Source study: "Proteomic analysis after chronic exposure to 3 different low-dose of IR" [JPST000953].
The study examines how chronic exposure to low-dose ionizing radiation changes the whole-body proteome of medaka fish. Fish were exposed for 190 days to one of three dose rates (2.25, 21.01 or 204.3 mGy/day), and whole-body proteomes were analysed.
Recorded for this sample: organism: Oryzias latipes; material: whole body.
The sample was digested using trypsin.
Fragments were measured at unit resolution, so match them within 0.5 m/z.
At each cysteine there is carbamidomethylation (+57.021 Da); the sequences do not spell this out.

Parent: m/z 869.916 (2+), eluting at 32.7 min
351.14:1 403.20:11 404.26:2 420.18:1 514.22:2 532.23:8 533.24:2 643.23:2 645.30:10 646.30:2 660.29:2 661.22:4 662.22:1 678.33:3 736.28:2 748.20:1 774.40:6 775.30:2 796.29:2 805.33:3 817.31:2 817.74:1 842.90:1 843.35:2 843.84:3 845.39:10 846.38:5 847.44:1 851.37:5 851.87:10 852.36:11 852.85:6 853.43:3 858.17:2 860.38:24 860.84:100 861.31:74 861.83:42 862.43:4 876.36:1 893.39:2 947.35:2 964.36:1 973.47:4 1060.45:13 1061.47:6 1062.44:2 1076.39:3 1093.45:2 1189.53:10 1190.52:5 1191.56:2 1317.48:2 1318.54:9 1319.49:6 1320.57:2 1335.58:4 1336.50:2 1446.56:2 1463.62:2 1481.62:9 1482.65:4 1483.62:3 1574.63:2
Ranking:
1. QKYEESQAELEGAQK via the M+1 peak | 99%
Elemental formula: C73H116N20O29
Precursor neutral mass: 1737.817 Da (M+1 peak)
Stretches of unproven order: L10-E11, G12-K15
Labelled peaks: 403.20 y4+ or b3-NH3+, 420.18 b3+, 514.22 y5-H2O+, 645.30 y6+, 646.30 y6+ 13C, 660.29 b5-H2O+, 661.22 b5-NH3+, 662.22 b5-NH3+ 13C, 678.33 b5+, 774.40 y7+, 775.30 y7+ 13C, 805.33 y14++, 845.39 y8+, 846.38 y8+ 13C, 860.84 parent-H2O++, 861.31 parent-NH3++, 876.36 b7-NH3+, 893.39 b7+, 947.35 b8-NH3+, 964.36 b8+, 973.47 y9+, 1060.45 y10+, 1061.47 y10+ 13C, 1076.39 b9-NH3+, 1093.45 b9+, 1189.53 y11+, 1190.52 y11+ 13C, 1318.54 y12+, 1319.49 y12+ 13C, 1335.58 b11+, 1336.50 b11+ 13C, 1446.56 b13-NH3+, 1481.62 y13+, 1482.65 y13+ 13C, 1574.63 b14-NH3+